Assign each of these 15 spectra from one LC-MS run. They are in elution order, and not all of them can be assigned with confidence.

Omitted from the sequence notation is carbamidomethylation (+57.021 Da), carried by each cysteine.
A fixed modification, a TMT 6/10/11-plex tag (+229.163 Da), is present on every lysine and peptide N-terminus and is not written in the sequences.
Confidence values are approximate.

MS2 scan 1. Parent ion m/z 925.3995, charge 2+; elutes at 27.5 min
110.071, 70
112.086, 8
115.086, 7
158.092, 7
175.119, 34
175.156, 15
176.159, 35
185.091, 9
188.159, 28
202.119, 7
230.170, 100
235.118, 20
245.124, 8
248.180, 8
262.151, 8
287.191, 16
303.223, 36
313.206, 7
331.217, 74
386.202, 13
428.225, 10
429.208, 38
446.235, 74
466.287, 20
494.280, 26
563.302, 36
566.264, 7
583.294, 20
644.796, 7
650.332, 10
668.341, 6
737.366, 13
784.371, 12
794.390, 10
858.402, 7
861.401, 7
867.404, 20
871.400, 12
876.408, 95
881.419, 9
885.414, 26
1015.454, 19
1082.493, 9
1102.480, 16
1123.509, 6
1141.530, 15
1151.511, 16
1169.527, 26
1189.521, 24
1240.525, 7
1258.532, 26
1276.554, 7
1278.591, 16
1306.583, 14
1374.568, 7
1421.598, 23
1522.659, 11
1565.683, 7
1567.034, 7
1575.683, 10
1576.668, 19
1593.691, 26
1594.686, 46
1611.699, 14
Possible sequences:
#1 TYS[Phospho]SSGSSGGSHPSSR: good, 95%
Backbone bonds with an ion: 11 of 15
Explained peaks:
110.071  Imm-H
112.086  Imm-R-NH3
158.092  y1-NH3
175.119  y1
185.091  int. PS
230.170  tag ion
235.118  int. HP
245.124  y2-NH3
262.151  y2
303.223  a1
331.217  b1
428.225  y4-H2O
429.208  y4-NH3
446.235  y4
466.287  a2
494.280  b2
563.302  b3-H3PO4
566.264  y5-NH3
583.294  y5
650.332  b4-H3PO4
737.366  b5-H3PO4
784.371  y8
794.390  b6-H3PO4
871.400  y9
876.408  p-H3PO4^2
881.419  b7-H3PO4
1015.454  y11
1082.493  b10-H3PO4
1102.480  y12
1169.527  b11-H3PO4
1189.521  y13
1258.532  y14-H3PO4
1306.583  b12-H3PO4
1421.598  y15-H3PO4

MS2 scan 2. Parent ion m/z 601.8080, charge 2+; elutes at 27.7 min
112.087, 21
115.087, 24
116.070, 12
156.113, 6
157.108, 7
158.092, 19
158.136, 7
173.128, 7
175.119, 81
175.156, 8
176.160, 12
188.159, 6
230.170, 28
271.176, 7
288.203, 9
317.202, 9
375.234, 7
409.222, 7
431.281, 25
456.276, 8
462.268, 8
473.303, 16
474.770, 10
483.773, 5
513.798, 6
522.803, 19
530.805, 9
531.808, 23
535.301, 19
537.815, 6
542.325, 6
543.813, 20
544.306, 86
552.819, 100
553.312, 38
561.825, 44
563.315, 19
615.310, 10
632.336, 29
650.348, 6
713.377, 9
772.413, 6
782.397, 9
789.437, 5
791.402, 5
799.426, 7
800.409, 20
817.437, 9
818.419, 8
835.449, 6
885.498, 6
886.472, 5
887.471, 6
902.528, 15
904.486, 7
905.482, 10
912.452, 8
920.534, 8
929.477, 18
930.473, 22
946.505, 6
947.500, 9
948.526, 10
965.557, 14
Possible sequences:
#1 SRS[Phospho]TSSLR: good, 95%
Backbone bonds with an ion: 7 of 7
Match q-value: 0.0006
Explained peaks:
112.087  Imm-R-NH3
157.108  y1-H2O
158.092  y1-NH3
175.119  y1
230.170  tag ion
271.176  y2-NH3
288.203  y2
317.202  b1
375.234  y3
409.222  b6-H3PO4^2
456.276  b2-NH3
462.268  y4
473.303  b2
542.325  b3-H3PO4
552.819  p-H3PO4^2
563.315  y5
632.336  y6-H3PO4
817.437  b6-H3PO4

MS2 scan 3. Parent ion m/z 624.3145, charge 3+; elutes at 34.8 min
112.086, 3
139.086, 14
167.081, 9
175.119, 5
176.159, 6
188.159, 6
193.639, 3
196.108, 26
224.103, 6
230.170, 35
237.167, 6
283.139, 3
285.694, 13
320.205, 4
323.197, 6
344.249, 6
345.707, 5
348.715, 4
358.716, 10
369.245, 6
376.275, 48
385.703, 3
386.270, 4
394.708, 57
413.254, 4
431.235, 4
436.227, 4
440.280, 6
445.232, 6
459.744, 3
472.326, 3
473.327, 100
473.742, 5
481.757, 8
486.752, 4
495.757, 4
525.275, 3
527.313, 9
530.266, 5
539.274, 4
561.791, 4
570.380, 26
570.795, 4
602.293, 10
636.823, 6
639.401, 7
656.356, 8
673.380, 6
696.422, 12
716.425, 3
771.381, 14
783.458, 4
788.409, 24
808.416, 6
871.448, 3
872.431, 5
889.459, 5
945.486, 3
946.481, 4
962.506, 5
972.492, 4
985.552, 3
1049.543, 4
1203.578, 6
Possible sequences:
#1 RASEDTTSGS[Phospho]PPK: firm, 98%
Backbone bonds with an ion: 9 of 12
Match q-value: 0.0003
Explained peaks:
112.086  Imm-R-NH3
193.639  b1^2
230.170  tag ion
237.167  y2^2
285.694  y3^2
320.205  y4-H3PO4^2
348.715  y5-H3PO4^2
376.275  y1
385.703  b5-H2O^2
386.270  b1
394.708  b5^2
436.227  b6-H2O^2
440.280  b2-NH3
445.232  b6^2
473.327  y2
486.752  b7-H2O^2
495.757  b7^2
527.313  b3-NH3
530.266  b8-H2O^2
539.274  b8^2
570.380  y3
602.293  b10-H3PO4^2
639.401  y4-H3PO4
656.356  b4-NH3
673.380  b4
696.422  y5-H3PO4
771.381  b5-NH3
783.458  y6-H3PO4
788.409  b5
871.448  b6-H2O
872.431  b6-NH3
889.459  b6
972.492  b7-H2O
985.552  y8-H3PO4
1203.578  b10-H3PO4

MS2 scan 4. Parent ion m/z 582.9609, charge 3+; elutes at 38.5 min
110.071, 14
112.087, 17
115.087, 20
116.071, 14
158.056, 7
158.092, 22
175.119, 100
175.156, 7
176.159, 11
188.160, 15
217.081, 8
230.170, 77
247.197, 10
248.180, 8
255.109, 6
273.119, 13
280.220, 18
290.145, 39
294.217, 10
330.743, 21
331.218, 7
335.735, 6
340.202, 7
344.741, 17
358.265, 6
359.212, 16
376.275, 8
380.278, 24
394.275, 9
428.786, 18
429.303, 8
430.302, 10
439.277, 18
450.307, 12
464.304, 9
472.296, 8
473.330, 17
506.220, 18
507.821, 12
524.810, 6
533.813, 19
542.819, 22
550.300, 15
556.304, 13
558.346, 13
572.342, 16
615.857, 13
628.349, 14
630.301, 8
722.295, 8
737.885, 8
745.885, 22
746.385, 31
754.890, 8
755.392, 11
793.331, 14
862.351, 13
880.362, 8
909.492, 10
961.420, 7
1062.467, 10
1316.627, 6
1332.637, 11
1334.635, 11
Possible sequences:
#1 KTVS[Phospho]ASESEDR: firm, 98%
Backbone bonds with an ion: 8 of 10
Explained peaks:
112.087  Imm-R-NH3
158.092  y1-NH3
175.119  y1
230.170  tag ion
273.119  y2-NH3
290.145  y2
294.217  b1^2
335.735  b2-H2O^2
344.741  b2^2
394.275  b3^2
428.786  b4-H3PO4^2
464.304  b5-H3PO4^2
506.220  y4
507.821  b6-H3PO4^2
550.300  p-H3PO4^3
572.342  b7-H3PO4^2
615.857  b8-H3PO4^2
722.295  y6
737.885  b10-H3PO4^2
793.331  y7
862.351  y8-H3PO4
961.420  y9-H3PO4
1062.467  y10-H3PO4

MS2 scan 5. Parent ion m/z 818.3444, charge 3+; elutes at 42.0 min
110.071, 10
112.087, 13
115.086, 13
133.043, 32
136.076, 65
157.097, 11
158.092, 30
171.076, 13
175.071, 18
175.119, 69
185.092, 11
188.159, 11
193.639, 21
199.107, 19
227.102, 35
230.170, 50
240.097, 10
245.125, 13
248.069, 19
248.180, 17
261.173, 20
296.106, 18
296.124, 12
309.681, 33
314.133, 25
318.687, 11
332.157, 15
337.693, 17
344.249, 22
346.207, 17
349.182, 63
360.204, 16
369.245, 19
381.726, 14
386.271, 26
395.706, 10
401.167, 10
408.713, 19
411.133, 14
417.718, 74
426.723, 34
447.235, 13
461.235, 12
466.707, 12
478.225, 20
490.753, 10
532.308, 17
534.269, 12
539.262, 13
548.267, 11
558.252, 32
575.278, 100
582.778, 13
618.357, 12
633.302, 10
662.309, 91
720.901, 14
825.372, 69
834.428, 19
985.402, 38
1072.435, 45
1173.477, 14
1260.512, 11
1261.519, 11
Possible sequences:
#1 RYS[Phospho]TDSSSSTSCYSPESSR: fair, 70%
#2 RYST[Phospho]DSSSSTSCYSPESSR: speculative, 30%
These differ only in where the modification sits.
Explained peaks (best match):
112.087  Imm-R-NH3
133.043  Imm-C(cam)
136.076  Imm-Y
157.097  int. SP-CO
158.092  y1-NH3
175.071  int. SS
175.119  y1
185.092  int. SP
193.639  b1^2
199.107  int. PE-CO
227.102  int. PE
230.170  tag ion
245.125  y2-NH3
248.069  int. SC
296.124  int. SPE-H2O
309.681  b3-H3PO4^2
314.133  int. SPE
332.157  y3-NH3
349.182  y3
360.204  b4-H3PO4^2
386.271  b1
401.167  int. SPES
411.133  int. SCY
417.718  b5-H3PO4^2
461.235  b6-H3PO4^2
466.707  b5^2
478.225  y4
532.308  b2-NH3
548.267  b8-H3PO4^2
558.252  y5-NH3
575.278  y5
618.357  b3-H3PO4
662.309  y6
825.372  y7
834.428  b5-H3PO4
985.402  y8
1072.435  y9
1173.477  y10
1260.512  y11
1261.519  y11 13C

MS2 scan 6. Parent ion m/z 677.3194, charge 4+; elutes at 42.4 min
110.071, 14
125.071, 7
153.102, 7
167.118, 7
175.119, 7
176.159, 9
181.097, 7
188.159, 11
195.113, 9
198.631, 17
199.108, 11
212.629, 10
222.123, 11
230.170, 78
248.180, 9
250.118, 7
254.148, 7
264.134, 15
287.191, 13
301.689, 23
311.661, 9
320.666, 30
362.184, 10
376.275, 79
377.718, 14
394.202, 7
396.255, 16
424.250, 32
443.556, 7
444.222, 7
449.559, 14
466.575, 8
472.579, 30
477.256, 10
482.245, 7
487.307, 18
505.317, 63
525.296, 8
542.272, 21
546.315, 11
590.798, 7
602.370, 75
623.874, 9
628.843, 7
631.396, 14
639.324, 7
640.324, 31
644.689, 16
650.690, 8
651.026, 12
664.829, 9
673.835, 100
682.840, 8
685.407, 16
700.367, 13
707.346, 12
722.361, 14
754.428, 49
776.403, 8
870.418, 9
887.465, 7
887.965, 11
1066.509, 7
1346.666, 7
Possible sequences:
#1 GHTDTEGRPPS[Phospho]PPPTST[Phospho]PEK: good, 85%
#2 GHTDTEGRPPS[Phospho]PPPT[Phospho]STPEK: speculative, 5%
These differ only in where the modification sits.
Backbone bonds with an ion: 11 of 19
Explained peaks (best match):
110.071  Imm-H
167.118  int. PP-CO
181.097  int. PT-H2O
195.113  int. PP
199.108  int. PT
212.629  b2^2
230.170  tag ion
254.148  b3-H2O^2
287.191  b1
301.689  y3^2
311.661  b4-H2O^2
320.666  b4^2
362.184  b5-H2O^2
376.275  y1
394.202  b9^3
396.255  a2
424.250  b2
444.222  int. TEGR
487.307  y2-H2O
505.317  y2
525.296  b3
542.272  b8^2
590.798  b9^2
602.370  y3
639.324  b10^2
640.324  b4
673.835  b11-H3PO4^2
685.407  y4-H3PO4
722.361  b12-H3PO4^2
870.418  b6
1066.509  b8-NH3
1346.666  b11-H3PO4

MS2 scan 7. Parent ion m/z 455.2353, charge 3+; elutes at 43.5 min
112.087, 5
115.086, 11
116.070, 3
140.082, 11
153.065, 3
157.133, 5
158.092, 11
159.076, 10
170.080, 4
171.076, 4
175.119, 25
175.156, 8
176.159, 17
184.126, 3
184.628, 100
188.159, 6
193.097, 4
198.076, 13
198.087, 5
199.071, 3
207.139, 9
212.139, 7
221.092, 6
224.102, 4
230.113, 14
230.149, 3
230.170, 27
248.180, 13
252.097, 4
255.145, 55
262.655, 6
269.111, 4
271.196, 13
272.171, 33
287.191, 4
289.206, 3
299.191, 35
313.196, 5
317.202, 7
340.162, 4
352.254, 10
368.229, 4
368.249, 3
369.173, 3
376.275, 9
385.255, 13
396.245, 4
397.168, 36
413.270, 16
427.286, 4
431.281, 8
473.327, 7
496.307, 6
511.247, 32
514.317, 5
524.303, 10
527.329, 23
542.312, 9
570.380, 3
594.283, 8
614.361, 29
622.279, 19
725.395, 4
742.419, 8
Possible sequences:
#1 S[Phospho]PQQSAALPR: firm, 99%
Backbone bonds with an ion: 7 of 9
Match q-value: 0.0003
Explained peaks:
112.087  Imm-R-NH3
158.092  y1-NH3
175.119  y1
230.113  int. SAA
230.170  tag ion
255.145  y2-NH3
272.171  y2
368.229  y3-NH3
369.173  a1
385.255  y3
396.245  b2-H3PO4
397.168  b1
524.303  b3-H3PO4
527.329  y5
594.283  a3
614.361  y6
622.279  b3
725.395  y7-NH3
742.419  y7

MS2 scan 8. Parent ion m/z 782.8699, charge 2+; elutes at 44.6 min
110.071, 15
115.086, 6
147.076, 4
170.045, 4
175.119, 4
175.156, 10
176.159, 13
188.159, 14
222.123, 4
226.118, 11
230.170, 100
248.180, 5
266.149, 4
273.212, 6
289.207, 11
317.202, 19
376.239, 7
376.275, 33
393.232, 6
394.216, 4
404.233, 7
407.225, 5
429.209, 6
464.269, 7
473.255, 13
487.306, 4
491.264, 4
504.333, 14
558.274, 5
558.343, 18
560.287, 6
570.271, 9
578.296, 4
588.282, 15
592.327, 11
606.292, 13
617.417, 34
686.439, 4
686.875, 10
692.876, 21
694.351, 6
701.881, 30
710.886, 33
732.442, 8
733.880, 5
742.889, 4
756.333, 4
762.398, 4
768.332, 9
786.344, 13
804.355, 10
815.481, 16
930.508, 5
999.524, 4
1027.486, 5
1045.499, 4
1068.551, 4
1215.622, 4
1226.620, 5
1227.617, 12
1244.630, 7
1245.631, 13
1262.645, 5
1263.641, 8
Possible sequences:
#1 SSS[Phospho]DM[Oxidation]DLQK: firm, 98%
Backbone bonds with an ion: 6 of 8
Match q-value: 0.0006
Explained peaks:
230.170  tag ion
289.207  a1
317.202  b1
376.239  a2
376.275  y1
404.233  b2
473.255  b3-H3PO4
487.306  y2-NH3
504.333  y2
588.282  b4-H3PO4
617.417  y3
732.442  y4
733.880  p-H3PO4^2
815.481  y5-CH4SO
930.508  y6-CH4SO

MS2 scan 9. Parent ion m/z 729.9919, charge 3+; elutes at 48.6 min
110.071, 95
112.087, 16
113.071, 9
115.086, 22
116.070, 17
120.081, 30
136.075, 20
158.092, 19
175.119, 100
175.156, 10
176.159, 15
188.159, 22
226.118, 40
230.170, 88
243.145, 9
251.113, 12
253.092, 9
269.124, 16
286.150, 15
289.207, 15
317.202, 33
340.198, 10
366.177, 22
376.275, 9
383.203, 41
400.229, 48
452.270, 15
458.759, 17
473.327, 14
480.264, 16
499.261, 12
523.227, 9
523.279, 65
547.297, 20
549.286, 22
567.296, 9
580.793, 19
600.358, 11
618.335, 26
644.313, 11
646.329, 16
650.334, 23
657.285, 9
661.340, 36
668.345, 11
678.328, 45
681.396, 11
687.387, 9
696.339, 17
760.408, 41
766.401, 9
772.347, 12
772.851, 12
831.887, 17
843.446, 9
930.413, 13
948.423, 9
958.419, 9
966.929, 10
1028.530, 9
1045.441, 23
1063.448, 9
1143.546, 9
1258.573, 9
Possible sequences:
#1 SYS[Phospho]EHDDERVNFPQR: firm, 99%
Backbone bonds with an ion: 10 of 14
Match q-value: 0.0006
Explained peaks:
110.071  Imm-H
112.087  Imm-R-NH3
120.081  Imm-F
136.075  Imm-Y
158.092  y1-NH3
175.119  y1
226.118  int. PQ
230.170  tag ion
253.092  int. HD
286.150  y2-NH3
289.207  a1
317.202  b1
383.203  y3-NH3
400.229  y3
452.270  a2
458.759  y7^2
480.264  b2
499.261  int. ERVN
523.227  b7-H3PO4^2
523.279  y8^2
547.297  y4
549.286  b3-H3PO4
580.793  y9^2
644.313  y5-NH3
661.340  y5
678.328  b4-H3PO4
760.408  y6
772.347  b11-H3PO4^2
772.851  b11-H3PO4^2 13C
930.413  b6-H3PO4
1028.530  y8-NH3
1045.441  b7-H3PO4
1143.546  y9-NH3
1258.573  y10-NH3

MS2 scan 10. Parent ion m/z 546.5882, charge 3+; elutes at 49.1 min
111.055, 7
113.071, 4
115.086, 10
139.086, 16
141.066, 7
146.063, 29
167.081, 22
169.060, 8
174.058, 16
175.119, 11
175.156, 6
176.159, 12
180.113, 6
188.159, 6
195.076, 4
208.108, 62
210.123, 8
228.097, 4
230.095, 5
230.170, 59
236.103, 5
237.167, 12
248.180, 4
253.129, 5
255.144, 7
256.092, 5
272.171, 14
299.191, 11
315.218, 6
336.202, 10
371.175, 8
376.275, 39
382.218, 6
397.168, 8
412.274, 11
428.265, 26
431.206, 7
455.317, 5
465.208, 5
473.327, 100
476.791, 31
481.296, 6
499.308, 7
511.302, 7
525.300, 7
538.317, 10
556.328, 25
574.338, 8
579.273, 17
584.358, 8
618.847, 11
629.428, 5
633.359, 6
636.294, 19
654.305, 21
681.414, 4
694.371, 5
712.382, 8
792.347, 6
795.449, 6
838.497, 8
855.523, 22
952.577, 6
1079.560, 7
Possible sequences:
#1 S[Phospho]LSGSS[Phospho]PCPK: good, 85%
#2 S[Phospho]LSGS[Phospho]SPCPK: speculative, 5%
These differ only in where the modification sits.
Backbone bonds with an ion: 5 of 9
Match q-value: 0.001
Explained peaks (best match):
230.170  tag ion
237.167  y2^2
376.275  y1
397.168  b1
412.274  b2-H3PO4
455.317  y2-H2O
473.327  y2
499.308  b3-H3PO4
556.328  b4-H3PO4
579.273  b3-H2O
633.359  y3
636.294  b4-H2O
654.305  b4

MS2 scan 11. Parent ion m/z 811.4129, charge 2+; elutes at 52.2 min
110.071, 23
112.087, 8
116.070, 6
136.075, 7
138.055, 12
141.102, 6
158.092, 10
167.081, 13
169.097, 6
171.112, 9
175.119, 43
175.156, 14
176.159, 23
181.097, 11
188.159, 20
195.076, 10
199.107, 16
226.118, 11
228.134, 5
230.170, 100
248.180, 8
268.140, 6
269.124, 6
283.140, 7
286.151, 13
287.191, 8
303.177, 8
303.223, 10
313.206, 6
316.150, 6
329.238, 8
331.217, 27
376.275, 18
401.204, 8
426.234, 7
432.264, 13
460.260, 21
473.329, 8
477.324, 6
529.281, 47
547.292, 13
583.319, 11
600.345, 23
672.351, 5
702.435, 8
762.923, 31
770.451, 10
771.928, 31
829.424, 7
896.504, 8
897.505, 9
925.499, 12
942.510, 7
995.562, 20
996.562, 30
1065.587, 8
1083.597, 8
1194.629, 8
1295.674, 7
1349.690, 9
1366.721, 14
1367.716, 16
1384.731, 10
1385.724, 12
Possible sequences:
#1 TES[Phospho]PQGLPTVQR: firm, 99%
Backbone bonds with an ion: 7 of 11
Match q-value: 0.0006
Explained peaks:
112.087  Imm-R-NH3
158.092  y1-NH3
175.119  y1
230.170  tag ion
283.140  int. PQG
286.151  y2-NH3
303.177  y2
303.223  a1
331.217  b1
426.234  int. PTVQ
432.264  a2
460.260  b2
529.281  b3-H3PO4
583.319  y5-NH3
600.345  y5
770.451  y7
995.562  y9

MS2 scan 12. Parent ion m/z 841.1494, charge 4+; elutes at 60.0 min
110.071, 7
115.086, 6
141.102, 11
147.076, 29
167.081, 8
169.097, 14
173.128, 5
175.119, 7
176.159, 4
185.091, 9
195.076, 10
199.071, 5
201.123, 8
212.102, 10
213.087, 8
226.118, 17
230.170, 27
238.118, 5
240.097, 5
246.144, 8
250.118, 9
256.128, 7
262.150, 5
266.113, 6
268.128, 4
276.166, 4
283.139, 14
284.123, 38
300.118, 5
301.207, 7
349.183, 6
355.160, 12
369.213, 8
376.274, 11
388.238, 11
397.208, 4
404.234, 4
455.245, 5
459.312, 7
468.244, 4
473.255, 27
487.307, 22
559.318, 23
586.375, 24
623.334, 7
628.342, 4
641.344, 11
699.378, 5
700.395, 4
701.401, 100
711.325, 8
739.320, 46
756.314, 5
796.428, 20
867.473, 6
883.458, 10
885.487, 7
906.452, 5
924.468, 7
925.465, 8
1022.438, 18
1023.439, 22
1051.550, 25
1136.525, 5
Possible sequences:
#1 ASVVDPSTESSPAPQEGSEQPASPAS[Phospho]PLSSR: firm, 99%
Backbone bonds with an ion: 10 of 30
Explained peaks:
175.119  y1
230.170  tag ion
238.118  int. SPA-H2O
256.128  int. SPA
262.150  y2
300.118  int. DPS
301.207  b1
349.183  y3
355.160  int. PQE
388.238  b2
459.312  a3
487.307  b3
559.318  y5
586.375  b4
628.342  y6-H3PO4
699.378  y7-H3PO4
701.401  b5
796.428  y8-H3PO4
867.473  b7-H2O
883.458  y9-H3PO4
885.487  b7
1051.550  y11-H3PO4

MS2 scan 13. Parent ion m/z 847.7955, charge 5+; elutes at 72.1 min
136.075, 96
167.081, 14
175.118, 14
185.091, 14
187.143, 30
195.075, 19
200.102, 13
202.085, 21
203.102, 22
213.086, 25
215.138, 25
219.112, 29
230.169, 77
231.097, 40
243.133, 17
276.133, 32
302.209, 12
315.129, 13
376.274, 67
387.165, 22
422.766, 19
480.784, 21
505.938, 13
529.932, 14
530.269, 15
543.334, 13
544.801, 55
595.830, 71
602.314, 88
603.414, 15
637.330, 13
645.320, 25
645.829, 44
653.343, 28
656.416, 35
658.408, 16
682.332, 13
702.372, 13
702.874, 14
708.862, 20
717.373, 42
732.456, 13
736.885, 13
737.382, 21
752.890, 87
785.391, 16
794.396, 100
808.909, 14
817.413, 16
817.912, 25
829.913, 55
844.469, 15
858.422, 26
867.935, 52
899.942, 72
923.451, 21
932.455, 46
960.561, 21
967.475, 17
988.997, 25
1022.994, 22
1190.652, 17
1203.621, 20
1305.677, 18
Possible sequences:
#1 KQEEDDSLS[Phospho]DAGTYT[Phospho]IETEAQDTEVEEARK: tentative, 50%
#2 KQEEDDSLS[Phospho]DAGT[Phospho]YTIETEAQDTEVEEARK: speculative, 25%
#3 KQEEDDSLS[Phospho]DAGTY[Phospho]TIETEAQDTEVEEARK: speculative, 20%
These differ only in where the modification sits.
Explained peaks (best match):
136.075  Imm-Y
200.102  int. AQ
203.102  int. ET-CO
213.086  int. ET-H2O
215.138  int. IE-CO
230.169  tag ion
231.097  int. ET
243.133  int. IE
302.209  y3^2
315.129  int. AQD
376.274  y1
422.766  b3^2
480.784  y6^2
544.801  b5^2
595.830  y8^2
602.314  b6^2
603.414  y3
645.829  b7^2
653.343  y9^2
702.372  b8^2
702.874  b8^2 13C
708.862  y10-NH3^2
717.373  y10^2
732.456  y4
736.885  b9-H3PO4^2
737.382  b9-H3PO4^2 13C
752.890  y11^2
794.396  b10-H3PO4^2
817.413  y12^2
817.912  y12^2 13C
829.913  b11-H3PO4^2
844.469  y5-NH3
858.422  b12-H3PO4^2
867.935  y13^2
923.451  y14-H2O^2
932.455  y14^2
960.561  y6
988.997  y15^2
1190.652  y8
1203.621  b6
1305.677  y9

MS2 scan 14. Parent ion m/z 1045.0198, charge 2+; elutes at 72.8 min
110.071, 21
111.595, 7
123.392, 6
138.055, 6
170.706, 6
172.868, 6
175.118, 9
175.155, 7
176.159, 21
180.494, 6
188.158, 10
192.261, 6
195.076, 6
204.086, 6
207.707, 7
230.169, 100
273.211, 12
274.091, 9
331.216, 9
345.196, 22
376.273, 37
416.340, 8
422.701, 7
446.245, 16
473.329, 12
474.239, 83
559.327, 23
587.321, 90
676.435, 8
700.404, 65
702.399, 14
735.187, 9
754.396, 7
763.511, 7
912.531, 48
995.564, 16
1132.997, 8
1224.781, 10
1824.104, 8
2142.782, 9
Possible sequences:
#1 DEILPTT[Phospho]PIS[Phospho]EQK: fair, 75%
#2 DEILPT[Phospho]TPIS[Phospho]EQK: speculative, 20%
These differ only in where the modification sits.
Explained peaks (best match):
230.169  tag ion
345.196  b1
376.273  y1
446.245  a2
474.239  b2
559.327  a3
587.321  b3
700.404  b4
702.399  y4-H3PO4
912.531  y6-H3PO4

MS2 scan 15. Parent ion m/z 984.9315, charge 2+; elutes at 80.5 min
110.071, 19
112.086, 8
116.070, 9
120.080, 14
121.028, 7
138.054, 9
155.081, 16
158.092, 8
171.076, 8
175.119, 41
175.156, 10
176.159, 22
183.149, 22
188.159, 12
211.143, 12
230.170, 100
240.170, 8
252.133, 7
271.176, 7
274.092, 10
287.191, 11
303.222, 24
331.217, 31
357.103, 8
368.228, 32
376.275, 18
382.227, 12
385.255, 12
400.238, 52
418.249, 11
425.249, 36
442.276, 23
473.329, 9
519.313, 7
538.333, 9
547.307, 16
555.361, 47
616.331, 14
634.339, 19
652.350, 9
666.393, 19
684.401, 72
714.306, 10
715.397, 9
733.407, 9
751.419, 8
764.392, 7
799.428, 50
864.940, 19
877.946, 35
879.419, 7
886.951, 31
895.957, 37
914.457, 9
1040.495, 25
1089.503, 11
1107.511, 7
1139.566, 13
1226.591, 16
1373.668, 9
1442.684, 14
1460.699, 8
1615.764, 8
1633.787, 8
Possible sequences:
#1 TS[Phospho]FSVGS[Phospho]DDELGPIR: good, 90%
#2 T[Phospho]SFSVGS[Phospho]DDELGPIR: speculative, 10%
These differ only in where the modification sits.
Backbone bonds with an ion: 8 of 14
Explained peaks (best match):
112.086  Imm-R-NH3
120.080  Imm-F
155.081  int. GP
158.092  y1-NH3
175.119  y1
183.149  int. PI-CO
211.143  int. PI
230.170  tag ion
271.176  y2-NH3
303.222  a1
331.217  b1
368.228  y3-NH3
385.255  y3
400.238  b2-H3PO4
425.249  y4-NH3
442.276  y4
538.333  y5-NH3
547.307  b3-H3PO4
555.361  y5
634.339  b4-H3PO4
666.393  y6-H2O
684.401  y6
714.306  b4-H2O
733.407  b5-H3PO4
799.428  y7
914.457  y8
1040.495  y10-H3PO4
1139.566  y11-H3PO4
1226.591  y12-H3PO4
1373.668  y13-H3PO4

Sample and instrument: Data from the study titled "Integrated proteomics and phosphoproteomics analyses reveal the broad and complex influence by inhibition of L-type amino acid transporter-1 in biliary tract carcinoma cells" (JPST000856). Sample: Homo sapiens. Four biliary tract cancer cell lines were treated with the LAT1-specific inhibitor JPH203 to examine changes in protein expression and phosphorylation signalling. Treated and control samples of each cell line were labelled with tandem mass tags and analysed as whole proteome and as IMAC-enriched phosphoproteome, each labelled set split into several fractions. Recorded for this sample: strain: KKU-100; material: biliary tract cancer cells; extract: IMAC phosphopeptide enrichment. The digest was prepared with trypsin. Instrument = Q Exactive.